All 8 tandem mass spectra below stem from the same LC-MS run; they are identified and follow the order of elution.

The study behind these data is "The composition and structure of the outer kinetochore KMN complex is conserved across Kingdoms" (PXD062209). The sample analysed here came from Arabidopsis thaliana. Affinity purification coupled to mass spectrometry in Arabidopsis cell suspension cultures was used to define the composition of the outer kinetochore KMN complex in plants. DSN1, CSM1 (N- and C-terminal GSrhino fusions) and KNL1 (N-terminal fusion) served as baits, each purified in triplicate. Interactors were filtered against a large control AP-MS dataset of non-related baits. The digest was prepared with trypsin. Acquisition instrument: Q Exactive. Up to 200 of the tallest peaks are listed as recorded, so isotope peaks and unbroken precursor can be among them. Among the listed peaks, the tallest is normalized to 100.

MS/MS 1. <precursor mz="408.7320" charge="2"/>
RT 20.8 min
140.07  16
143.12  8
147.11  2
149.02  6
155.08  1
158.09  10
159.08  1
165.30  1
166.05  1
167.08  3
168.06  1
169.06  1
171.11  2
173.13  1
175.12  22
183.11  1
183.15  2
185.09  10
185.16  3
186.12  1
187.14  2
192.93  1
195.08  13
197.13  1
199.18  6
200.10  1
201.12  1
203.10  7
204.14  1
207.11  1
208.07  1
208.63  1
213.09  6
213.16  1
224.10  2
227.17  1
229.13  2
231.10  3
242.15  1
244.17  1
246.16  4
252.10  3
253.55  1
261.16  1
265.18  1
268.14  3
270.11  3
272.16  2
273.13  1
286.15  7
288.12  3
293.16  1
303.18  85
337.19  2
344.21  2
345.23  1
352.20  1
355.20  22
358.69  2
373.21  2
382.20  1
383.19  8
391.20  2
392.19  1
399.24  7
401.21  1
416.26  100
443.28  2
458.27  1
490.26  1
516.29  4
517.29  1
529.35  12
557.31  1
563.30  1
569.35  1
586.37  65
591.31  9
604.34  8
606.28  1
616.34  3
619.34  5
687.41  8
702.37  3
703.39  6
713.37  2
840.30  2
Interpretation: ETGLLGAR [99%]
Fragment matches: y4 (416.26), y3 (303.18), y6 (586.37), y1 (175.12), y5 (529.35), internal GL-CO (143.12), b4-H2O (383.19), y7 (687.41), y3-NH3 (286.15), a2 (203.10), y4-NH3 (399.24), internal LL-CO (199.18), b2-H2O (213.09), y2 (246.16), b2 (231.10), b3 (288.12), b3-H2O (270.11), internal GL (171.11), a4 (373.21), y2-NH3 (229.13), y7²⁺ (344.21), internal TGL (272.16), y4²⁺ (208.63), internal LGA (242.15), b4 (401.21), internal LL (227.17), y5²⁺ (265.18)

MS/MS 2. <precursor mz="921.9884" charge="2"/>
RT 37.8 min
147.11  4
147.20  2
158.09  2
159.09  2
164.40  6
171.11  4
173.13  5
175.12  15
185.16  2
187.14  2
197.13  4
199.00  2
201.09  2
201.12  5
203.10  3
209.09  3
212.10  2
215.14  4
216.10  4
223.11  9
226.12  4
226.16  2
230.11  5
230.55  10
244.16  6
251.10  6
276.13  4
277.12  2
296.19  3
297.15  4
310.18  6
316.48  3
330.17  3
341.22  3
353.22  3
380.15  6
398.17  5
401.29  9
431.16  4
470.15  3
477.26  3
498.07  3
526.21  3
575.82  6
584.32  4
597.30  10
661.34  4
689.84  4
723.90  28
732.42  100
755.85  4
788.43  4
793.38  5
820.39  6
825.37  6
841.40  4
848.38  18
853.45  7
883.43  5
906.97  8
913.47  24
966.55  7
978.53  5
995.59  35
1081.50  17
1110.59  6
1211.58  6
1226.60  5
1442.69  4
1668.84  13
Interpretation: SYEPQSRPPLASELLR [90%]
Fragment matches: y13²⁺ (732.42), y9 (995.59), y13-NH3²⁺ (723.90), prec-NH3²⁺ (913.47), b7 (848.38), y1 (175.12), b15 (1668.84), a2 (223.11), y3 (401.29), a7 (820.39), b2 (251.10), b3 (380.15), b11 (1226.60), b13 (1442.69), internal PQ (226.12), y14-NH3²⁺ (788.43), internal QS (216.10), internal SEL (330.17), y1-NH3 (158.09)

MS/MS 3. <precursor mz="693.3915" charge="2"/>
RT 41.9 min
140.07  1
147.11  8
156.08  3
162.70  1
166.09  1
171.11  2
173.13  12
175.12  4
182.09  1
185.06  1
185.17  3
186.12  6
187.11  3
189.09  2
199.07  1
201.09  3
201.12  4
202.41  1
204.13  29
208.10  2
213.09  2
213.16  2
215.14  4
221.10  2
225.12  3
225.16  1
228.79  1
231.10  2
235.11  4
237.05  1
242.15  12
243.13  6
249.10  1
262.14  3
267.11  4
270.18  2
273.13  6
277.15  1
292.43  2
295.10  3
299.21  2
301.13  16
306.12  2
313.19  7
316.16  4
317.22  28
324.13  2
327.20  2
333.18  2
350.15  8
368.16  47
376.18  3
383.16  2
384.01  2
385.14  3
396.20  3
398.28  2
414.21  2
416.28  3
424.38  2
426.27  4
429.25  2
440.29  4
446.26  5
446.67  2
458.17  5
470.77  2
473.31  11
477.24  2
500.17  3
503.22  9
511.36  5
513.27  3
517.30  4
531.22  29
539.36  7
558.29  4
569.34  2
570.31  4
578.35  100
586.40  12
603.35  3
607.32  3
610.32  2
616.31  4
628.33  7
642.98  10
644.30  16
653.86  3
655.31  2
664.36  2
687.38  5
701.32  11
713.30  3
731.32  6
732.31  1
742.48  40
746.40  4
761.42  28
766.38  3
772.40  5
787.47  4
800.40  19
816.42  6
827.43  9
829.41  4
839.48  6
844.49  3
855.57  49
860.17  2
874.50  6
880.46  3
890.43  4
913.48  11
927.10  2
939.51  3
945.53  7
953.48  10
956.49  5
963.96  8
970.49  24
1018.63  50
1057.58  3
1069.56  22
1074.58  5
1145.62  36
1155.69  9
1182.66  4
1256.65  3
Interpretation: TEHYLGVLGVLGK [99%]
Fragment matches: y11²⁺ (578.35), y10 (1018.63), y9 (855.57), b3 (368.16), y8 (742.48), y2 (204.13), b4 (531.22), y3 (317.22), b9 (970.49), b10 (1069.56), b7 (800.40), internal HY (301.13), b5 (644.30), y6 (586.40), y5 (473.31), b8 (913.48), b6 (701.32), a4 (503.22), y11 (1155.69), b3-H2O (350.15), y1 (147.11), internal HY-CO (273.13), y2-H2O (186.12), a7 (772.40), b11 (1182.66), internal EH (267.11), a5 (616.31), y4 (416.28), y2-NH3 (187.11), internal VL-CO (185.17), internal VL (213.16), internal LGV (270.18), internal HYL (414.21), b2 (231.10), y3-H2O (299.21), internal LG (171.11), y4-H2O (398.28), internal GVLG (327.20), b2-H2O (213.09), internal YL (277.15), internal EH-H2O (249.10)
Further peaks fit a co-eluting peptide: IQAEALPFALEGK [z=2] - b2 (242.15), b3 (313.19), y3 (333.18), y4 (446.26), b5 (513.27), y5 (517.30), y7 (761.42), y8 (874.50), y9 (945.53), y10 (1074.58), y11 (1145.62)

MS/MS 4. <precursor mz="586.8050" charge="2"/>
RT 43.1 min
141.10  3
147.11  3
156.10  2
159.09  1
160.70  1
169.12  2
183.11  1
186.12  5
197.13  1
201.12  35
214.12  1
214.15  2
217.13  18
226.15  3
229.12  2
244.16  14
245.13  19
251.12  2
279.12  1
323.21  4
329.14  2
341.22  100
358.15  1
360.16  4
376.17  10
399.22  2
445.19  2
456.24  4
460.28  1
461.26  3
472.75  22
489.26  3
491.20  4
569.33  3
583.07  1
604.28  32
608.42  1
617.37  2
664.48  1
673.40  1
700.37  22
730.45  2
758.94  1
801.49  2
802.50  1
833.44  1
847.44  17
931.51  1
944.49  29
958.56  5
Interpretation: DIPFMIDPPK [99%]
Fragment matches: y3 (341.22), a2 (201.12), b5 (604.28), y8 (944.49), y8²⁺ (472.75), y6 (700.37), internal PF (245.13), internal PF-CO (217.13), y7 (847.44), y2 (244.16), internal PFM (376.17), internal MID (360.16), y3-H2O (323.21), y4 (456.24), y5 (569.33), y2-H2O (226.15), y1 (147.11), internal IPFM (489.26), b2 (229.12), internal FM-CO (251.12), internal FM (279.12)

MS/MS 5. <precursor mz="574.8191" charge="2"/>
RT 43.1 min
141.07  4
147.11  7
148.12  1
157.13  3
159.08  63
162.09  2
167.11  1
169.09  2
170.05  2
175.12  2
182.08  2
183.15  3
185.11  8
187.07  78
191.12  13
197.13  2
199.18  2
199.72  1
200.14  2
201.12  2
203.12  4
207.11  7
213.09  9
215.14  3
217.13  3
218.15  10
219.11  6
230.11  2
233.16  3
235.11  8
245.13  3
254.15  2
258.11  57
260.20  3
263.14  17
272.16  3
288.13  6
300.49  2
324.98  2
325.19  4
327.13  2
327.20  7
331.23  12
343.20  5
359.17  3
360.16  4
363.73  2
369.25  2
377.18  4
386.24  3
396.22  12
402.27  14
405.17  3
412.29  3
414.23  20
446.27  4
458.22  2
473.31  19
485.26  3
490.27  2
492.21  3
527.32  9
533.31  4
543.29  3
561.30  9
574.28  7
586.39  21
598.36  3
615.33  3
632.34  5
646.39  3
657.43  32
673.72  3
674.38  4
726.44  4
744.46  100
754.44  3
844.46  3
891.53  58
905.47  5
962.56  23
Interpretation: DAAFSALAAIAK [99%]
Fragment matches: y8 (744.46), b2 (187.07), a2 (159.08), y9 (891.53), b3 (258.11), y7 (657.43), y10 (962.56), y6 (586.39), y5 (473.31), y4 (402.27), internal AF-CO (191.12), y3 (331.23), y2 (218.15), internal FS (235.11), internal ALAA (327.20), internal FS-CO (207.11), y1 (147.11), internal AF (219.11), internal SALA (343.20), y9²⁺ (446.27), y8-H2O (726.44), a4 (377.18), internal SAL (272.16), b4 (405.17), b5 (492.21), internal LAAI (369.25), y8-H2O²⁺ (363.73), y2-NH3 (201.12), internal SAL-H2O (254.15), y2-H2O (200.14), a3 (230.11), y1 iso1 (148.12)

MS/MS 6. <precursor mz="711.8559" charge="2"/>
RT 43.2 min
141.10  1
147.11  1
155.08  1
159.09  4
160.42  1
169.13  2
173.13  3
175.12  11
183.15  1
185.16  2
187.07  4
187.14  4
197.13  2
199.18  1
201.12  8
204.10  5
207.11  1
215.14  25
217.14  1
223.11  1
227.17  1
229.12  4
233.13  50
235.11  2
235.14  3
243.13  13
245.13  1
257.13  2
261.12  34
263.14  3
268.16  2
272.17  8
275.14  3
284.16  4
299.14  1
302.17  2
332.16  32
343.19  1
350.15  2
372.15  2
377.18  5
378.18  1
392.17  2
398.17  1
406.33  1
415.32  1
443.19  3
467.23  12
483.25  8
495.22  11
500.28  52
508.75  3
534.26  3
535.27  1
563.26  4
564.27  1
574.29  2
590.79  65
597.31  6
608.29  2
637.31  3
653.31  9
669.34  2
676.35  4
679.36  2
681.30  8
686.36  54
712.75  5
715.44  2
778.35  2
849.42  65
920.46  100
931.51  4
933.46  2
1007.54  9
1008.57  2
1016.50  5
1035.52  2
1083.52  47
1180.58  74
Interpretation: LEPYAYWPLDR [99%]
Fragment matches: y7 (920.46), y9 (1180.58), y9²⁺ (590.79), y6 (849.42), y5 (686.36), y4 (500.28), internal PY-CO (233.13), y8 (1083.52), internal PY (261.12), internal PYA (332.16), a2 (215.14), b2 (243.13), internal PYAY (495.22), y1 (175.12), internal PYAYW (681.30), y4-NH3 (483.25), internal LD-CO (201.12), internal LD (229.12), imm. W (159.09), internal YW (350.15), internal PYAYWP (778.35), b5 (574.29), internal YA (235.11), internal YA-CO (207.11)

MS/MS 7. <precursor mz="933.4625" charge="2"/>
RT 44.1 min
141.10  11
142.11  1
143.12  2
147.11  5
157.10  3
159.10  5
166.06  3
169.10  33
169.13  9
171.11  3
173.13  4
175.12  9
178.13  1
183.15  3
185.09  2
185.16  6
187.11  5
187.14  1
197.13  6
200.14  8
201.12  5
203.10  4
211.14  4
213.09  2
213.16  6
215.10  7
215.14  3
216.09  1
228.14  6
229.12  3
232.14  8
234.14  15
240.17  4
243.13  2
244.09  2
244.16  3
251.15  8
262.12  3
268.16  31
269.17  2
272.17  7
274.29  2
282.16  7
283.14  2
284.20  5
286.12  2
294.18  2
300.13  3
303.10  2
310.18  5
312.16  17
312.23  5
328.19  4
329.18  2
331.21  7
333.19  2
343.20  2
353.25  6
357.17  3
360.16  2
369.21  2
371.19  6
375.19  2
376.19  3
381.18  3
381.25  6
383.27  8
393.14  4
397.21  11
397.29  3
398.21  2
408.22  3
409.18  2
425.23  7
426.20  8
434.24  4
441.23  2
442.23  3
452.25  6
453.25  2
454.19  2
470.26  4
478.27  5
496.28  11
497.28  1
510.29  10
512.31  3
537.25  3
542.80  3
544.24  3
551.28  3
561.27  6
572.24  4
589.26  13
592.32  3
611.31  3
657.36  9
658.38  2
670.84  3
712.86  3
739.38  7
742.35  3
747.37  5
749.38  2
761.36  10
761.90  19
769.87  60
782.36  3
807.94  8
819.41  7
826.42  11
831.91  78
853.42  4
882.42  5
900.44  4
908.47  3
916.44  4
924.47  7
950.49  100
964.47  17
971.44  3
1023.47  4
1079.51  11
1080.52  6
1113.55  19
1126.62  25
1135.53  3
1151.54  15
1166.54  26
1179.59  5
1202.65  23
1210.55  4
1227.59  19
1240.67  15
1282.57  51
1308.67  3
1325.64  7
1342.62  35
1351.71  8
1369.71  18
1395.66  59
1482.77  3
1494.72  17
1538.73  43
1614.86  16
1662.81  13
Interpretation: VDIPVDNYPNFNFVGR [99%]
Fragment matches: y8 (950.49), y13²⁺ (769.87), y13 (1538.73), y11 (1342.62), y9 (1113.55), y10 (1227.59), internal PVD (312.16), internal PVDNY (589.26), y14²⁺ (826.42), y13-NH3²⁺ (761.36), internal PVDN (426.20), y2 (232.14), b2 (215.10), prec-H2O²⁺ (924.47), b4 (425.23), y6 (739.38), y3 (331.21), y4 (478.27), b3-H2O (310.18), a2 (187.11), b3 (328.19), b8 (916.44), y10-NH3 (1210.55), y7 (853.42), internal DNY (393.14), y5 (592.32)

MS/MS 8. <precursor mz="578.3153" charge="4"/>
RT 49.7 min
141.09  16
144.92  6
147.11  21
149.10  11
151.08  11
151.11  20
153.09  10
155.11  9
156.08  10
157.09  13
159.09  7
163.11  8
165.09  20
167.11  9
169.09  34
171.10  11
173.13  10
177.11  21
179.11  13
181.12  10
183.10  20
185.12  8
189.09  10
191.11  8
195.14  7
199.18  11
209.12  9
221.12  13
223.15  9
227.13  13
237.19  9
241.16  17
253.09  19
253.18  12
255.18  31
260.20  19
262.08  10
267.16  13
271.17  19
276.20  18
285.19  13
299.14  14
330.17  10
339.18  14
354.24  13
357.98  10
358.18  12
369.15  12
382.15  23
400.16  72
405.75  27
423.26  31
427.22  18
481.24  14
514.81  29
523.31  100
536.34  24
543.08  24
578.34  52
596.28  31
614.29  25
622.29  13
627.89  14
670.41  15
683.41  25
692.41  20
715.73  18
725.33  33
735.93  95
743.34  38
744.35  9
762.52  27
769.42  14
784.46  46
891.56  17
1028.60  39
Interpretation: FDHITEPSELIHELLIYLK [99%]
Fragment matches: y13³⁺ (523.31), y12²⁺ (735.93), b3 (400.16), y13²⁺ (784.46), y8 (1028.60), b6 (743.34), b6-H2O (725.33), b5-H2O (596.28), y3 (423.26), y8²⁺ (514.81), y6 (762.52), b5 (614.29), y11-H2O²⁺ (683.41), y4 (536.34), b3-H2O (382.15), y1 (147.11), y11²⁺ (692.41), y2 (260.20), internal DH (253.09), internal PSEL (427.22), y7 (891.56), y10²⁺ (627.89), internal SEL (330.17)